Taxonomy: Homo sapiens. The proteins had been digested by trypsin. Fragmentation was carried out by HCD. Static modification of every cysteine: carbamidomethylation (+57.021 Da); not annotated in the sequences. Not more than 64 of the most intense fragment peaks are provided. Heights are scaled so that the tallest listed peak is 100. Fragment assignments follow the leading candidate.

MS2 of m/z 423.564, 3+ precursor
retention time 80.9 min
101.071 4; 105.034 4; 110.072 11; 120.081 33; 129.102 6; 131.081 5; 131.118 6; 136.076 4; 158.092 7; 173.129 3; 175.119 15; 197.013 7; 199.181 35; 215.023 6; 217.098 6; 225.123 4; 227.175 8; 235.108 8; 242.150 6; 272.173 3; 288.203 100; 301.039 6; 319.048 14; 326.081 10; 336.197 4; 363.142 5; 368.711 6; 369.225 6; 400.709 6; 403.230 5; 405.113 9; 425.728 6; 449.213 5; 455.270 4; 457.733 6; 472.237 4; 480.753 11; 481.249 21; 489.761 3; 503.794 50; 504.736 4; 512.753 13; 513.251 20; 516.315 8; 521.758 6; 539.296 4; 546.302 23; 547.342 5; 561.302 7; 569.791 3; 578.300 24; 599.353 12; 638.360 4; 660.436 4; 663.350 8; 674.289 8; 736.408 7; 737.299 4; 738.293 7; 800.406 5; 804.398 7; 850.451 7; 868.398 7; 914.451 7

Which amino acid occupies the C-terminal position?
It is arginine (R).

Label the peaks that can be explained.
y1 +R (175.119), y2 +L (288.203), y3 +D (403.230), y4 +L (516.315), y5 +M[Oxidation] (663.350), y6 +H (800.406), y6 2+ (400.709), y7 +N (914.451), y7 2+ (457.733), y8 2+ +Q (521.758), y9 2+ +L (578.300), b2 +IL (227.175), y1-NH3 (158.092), y5-CH4SO (599.353), y6-CH4SO (736.408), y6-CH4SO 2+ (368.711), y7-CH4SO (850.451), y7-CH4SO 2+ (425.728), y7-NH3 2+ (449.213), y8-CH4SO 2+ (489.761), y8-H2O 2+ (512.753), y8-NH3 2+ (513.251), y9-CH4SO 2+ (546.302), y9-NH3 2+ (569.791), a2 (199.181), int(LQ) (242.150), Imm-Q (101.071), Imm-H (110.072)

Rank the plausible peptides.
ILQNHM[Oxidation]LDLR
Certainty: 99%

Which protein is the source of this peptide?
Glucokinase regulatory protein (GCKR, Q14397), residues 500 to 509.

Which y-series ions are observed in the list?
y1, y2, y3, y4, y5, y6, y7, y8 and y9.